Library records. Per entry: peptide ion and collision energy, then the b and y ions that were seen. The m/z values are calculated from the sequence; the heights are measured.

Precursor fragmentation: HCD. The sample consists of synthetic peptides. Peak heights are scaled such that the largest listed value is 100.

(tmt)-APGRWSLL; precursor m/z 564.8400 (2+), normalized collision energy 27
* 132.102 -> 5 [y_1]
* 245.186 -> 12 [y_2]
* 306.195 -> 2 [b_4²⁺]
* 332.218 -> 2 [y_3]
* 399.235 -> 8 [b_5²⁺]
* 442.751 -> 34 [b_6²⁺]
* 499.293 -> 100 [b_7²⁺]
* 611.383 -> 2 [b_4]
* 797.462 -> 5 [b_5]
* 884.494 -> 8 [b_6]
* 997.578 -> 3 [b_7]

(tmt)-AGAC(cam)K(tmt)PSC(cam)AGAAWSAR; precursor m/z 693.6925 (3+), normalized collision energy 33
* 175.119 -> 66 [y_1]
* 301.207 -> 37 [b_1]
* 333.188 -> 7 [y_3]
* 358.229 -> 9 [b_2]
* 429.266 -> 17 [b_3]
* 473.781 -> 100 [b_5²⁺]
* 519.267 -> 10 [y_4]
* 522.307 -> 12 [b_6²⁺]
* 565.823 -> 17 [b_7²⁺]
* 589.297 -> 24 [b_4]
* 590.305 -> 10 [y_5]
* 645.839 -> 17 [b_8²⁺]
* 681.357 -> 30 [b_9²⁺]
* 709.868 -> 30 [b_10²⁺]
* 718.363 -> 24 [y_7]
* 745.386 -> 72 [b_11²⁺]
* 745.890 -> 54 [y_12²⁺]
* 780.905 -> 94 [b_12²⁺]
* 789.400 -> 37 [y_8]
* 825.906 -> 24 [y_13²⁺]
* 861.424 -> 10 [y_14²⁺]
* 873.945 -> 16 [b_13²⁺]
* 889.935 -> 51 [y_15²⁺]
* 917.461 -> 21 [b_14²⁺]
* 949.431 -> 13 [y_9]
* 952.979 -> 32 [b_15²⁺]
* 1036.463 -> 13 [y_10]
* 1133.516 -> 72 [y_11]

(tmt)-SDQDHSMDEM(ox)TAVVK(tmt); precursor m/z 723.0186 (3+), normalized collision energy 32
* 323.228 -> 10 [y_4²⁺]
* 376.276 -> 75 [y_1]
* 406.690 -> 29 [b_5²⁺]
* 432.229 -> 18 [b_2]
* 450.206 -> 54 [b_6²⁺]
* 475.344 -> 97 [y_2]
* 515.727 -> 10 [b_7²⁺]
* 560.288 -> 4 [b_3]
* 573.240 -> 100 [b_8²⁺]
* 574.413 -> 79 [y_3]
* 637.761 -> 75 [b_9²⁺]
* 645.450 -> 56 [y_4]
* 675.315 -> 45 [b_4]
* 711.279 -> 41 [b_10²⁺]
* 746.497 -> 56 [y_5]
* 746.870 -> 5 [y_11²⁺]
* 761.803 -> 21 [b_11²⁺]
* 797.322 -> 22 [b_12²⁺]
* 812.374 -> 20 [b_5]
* 846.856 -> 14 [b_13²⁺]
* 893.533 -> 8 [y_6]
* 899.406 -> 8 [b_6]
* 1022.575 -> 4 [y_7]
* 1030.446 -> 5 [b_7]
* 1137.602 -> 5 [y_8]
* 1145.473 -> 8 [b_8]
* 1274.516 -> 7 [b_9]

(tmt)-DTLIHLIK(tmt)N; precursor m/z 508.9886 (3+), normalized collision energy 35
* 345.197 -> 6 [b_1]
* 405.240 -> 88 [b_5²⁺]
* 427.276 -> 17 [y_5²⁺]
* 446.245 -> 13 [b_2]
* 461.782 -> 19 [b_6²⁺]
* 490.319 -> 43 [y_2]
* 559.329 -> 59 [b_3]
* 603.403 -> 50 [y_3]
* 672.413 -> 100 [b_4]
* 716.487 -> 31 [y_4]
* 809.472 -> 6 [b_5]
* 853.546 -> 8 [y_5]

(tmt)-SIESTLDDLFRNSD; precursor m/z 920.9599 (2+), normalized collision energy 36
* 317.202 -> 55 [b_1]
* 430.286 -> 28 [b_2]
* 491.221 -> 14 [y_4]
* 559.329 -> 45 [b_3]
* 646.361 -> 17 [b_4]
* 747.409 -> 29 [b_5]
* 751.373 -> 98 [y_6]
* 753.904 -> 13 [b_11²⁺]
* 810.925 -> 17 [b_12²⁺]
* 854.441 -> 13 [b_13²⁺]
* 860.493 -> 12 [b_6]
* 866.400 -> 63 [y_7]
* 975.520 -> 54 [b_7]
* 1090.547 -> 100 [b_8]
* 1203.631 -> 20 [b_9]
* 1282.591 -> 19 [y_11]
* 1411.634 -> 21 [y_12]

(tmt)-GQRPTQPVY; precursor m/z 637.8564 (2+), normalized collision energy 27
* 378.202 -> 17 [y_3]
* 449.259 -> 17 [b_6²⁺]
* 547.319 -> 100 [b_8²⁺]
* 897.510 -> 17 [b_6]

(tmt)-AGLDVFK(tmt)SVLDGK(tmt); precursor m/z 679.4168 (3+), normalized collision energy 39
* 120.081 -> 3 [immonium F]
* 301.207 -> 12 [b_1]
* 358.229 -> 6 [b_2]
* 376.276 -> 18 [y_1]
* 433.297 -> 100 [y_2]
* 471.313 -> 7 [b_3]
* 548.324 -> 40 [y_3]
* 586.340 -> 41 [b_4]
* 595.371 -> 17 [b_7²⁺]
* 602.887 -> 8 [y_7²⁺]
* 638.887 -> 28 [b_8²⁺]
* 661.408 -> 25 [y_4]
* 676.421 -> 6 [y_8²⁺]
* 685.408 -> 11 [b_5]
* 688.421 -> 24 [b_9²⁺]
* 725.955 -> 20 [y_9²⁺]
* 744.963 -> 16 [b_10²⁺]
* 760.477 -> 4 [y_5]
* 783.469 -> 3 [y_10²⁺]
* 802.477 -> 42 [b_11²⁺]
* 830.987 -> 2 [b_12²⁺]
* 832.477 -> 5 [b_6]
* 840.011 -> 5 [y_11²⁺]
* 847.509 -> 11 [y_6]
* 868.522 -> 7 [y_12²⁺]

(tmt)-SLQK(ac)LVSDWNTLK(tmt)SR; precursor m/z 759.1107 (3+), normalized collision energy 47
* 175.119 -> 37 [y_1]
* 262.151 -> 21 [y_2]
* 310.208 -> 7 [y_3²⁺]
* 317.202 -> 100 [b_1]
* 364.729 -> 28 [b_4²⁺]
* 366.750 -> 3 [y_4²⁺]
* 417.274 -> 3 [y_5²⁺]
* 421.271 -> 2 [b_5²⁺]
* 430.286 -> 60 [b_2]
* 474.295 -> 23 [y_6²⁺]
* 558.345 -> 94 [b_3]
* 567.335 -> 27 [y_7²⁺]
* 619.409 -> 10 [y_3]
* 728.450 -> 72 [b_4]
* 732.493 -> 10 [y_4]
* 833.541 -> 8 [y_5]
* 841.534 -> 29 [b_5]
* 940.603 -> 6 [b_6]
* 947.584 -> 8 [y_6]
* 1133.663 -> 15 [y_7]
* 1142.662 -> 7 [b_8]
* 1248.690 -> 3 [y_8]
* 1335.722 -> 7 [y_9]
* 1434.790 -> 4 [y_10]
* 1547.874 -> 3 [y_11]

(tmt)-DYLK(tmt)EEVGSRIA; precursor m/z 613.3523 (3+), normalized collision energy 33
* 203.139 -> 10 [y_2]
* 345.197 -> 56 [b_1]
* 359.240 -> 4 [y_3]
* 446.272 -> 4 [y_4]
* 489.805 -> 26 [b_4²⁺]
* 503.294 -> 19 [y_5]
* 508.260 -> 17 [b_2]
* 554.326 -> 45 [b_5²⁺]
* 602.362 -> 37 [y_6]
* 609.356 -> 15 [y_9²⁺]
* 618.847 -> 100 [b_6²⁺]
* 621.345 -> 13 [b_3]
* 665.898 -> 11 [y_10²⁺]
* 668.382 -> 39 [b_7²⁺]
* 696.892 -> 27 [b_8²⁺]
* 731.405 -> 29 [y_7]
* 740.408 -> 26 [b_9²⁺]
* 747.430 -> 52 [y_11²⁺]
* 860.447 -> 11 [y_8]

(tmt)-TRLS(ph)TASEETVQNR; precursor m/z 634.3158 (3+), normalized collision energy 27
* 175.119 -> 20 [y_1]
* 244.163 -> 11 [b_2²⁺]
* 289.162 -> 10 [y_2]
* 300.705 -> 10 [b_3²⁺]
* 384.204 -> 42 [b_4²⁺]
* 417.220 -> 21 [y_3]
* 434.728 -> 10 [b_5²⁺]
* 470.247 -> 100 [b_6²⁺]
* 513.763 -> 15 [b_7²⁺]
* 516.289 -> 14 [y_4]
* 578.284 -> 29 [b_8²⁺]
* 617.337 -> 42 [y_5]
* 642.805 -> 39 [b_9²⁺]
* 693.329 -> 8 [b_10²⁺]
* 742.863 -> 11 [b_11²⁺]
* 746.379 -> 33 [y_6]
* 806.893 -> 12 [b_12²⁺]
* 863.914 -> 10 [b_13²⁺]
* 875.422 -> 26 [y_7]
* 962.454 -> 66 [y_8]
* 1134.539 -> 21 [y_10]

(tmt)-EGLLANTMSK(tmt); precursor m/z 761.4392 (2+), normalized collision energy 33
* 359.213 -> 64 [b_1]
* 376.276 -> 58 [y_1]
* 416.234 -> 40 [b_2]
* 463.308 -> 56 [y_2]
* 529.318 -> 100 [b_3]
* 594.348 -> 27 [y_3]
* 642.402 -> 90 [b_4]
* 695.396 -> 33 [y_4]
* 713.440 -> 53 [b_5]
* 809.439 -> 58 [y_5]
* 827.482 -> 29 [b_6]
* 880.476 -> 79 [y_6]
* 928.530 -> 20 [b_7]
* 993.560 -> 52 [y_7]
* 1059.571 -> 14 [b_8]
* 1106.644 -> 8 [y_8]
* 1146.603 -> 11 [b_9]
* 1163.666 -> 29 [y_9]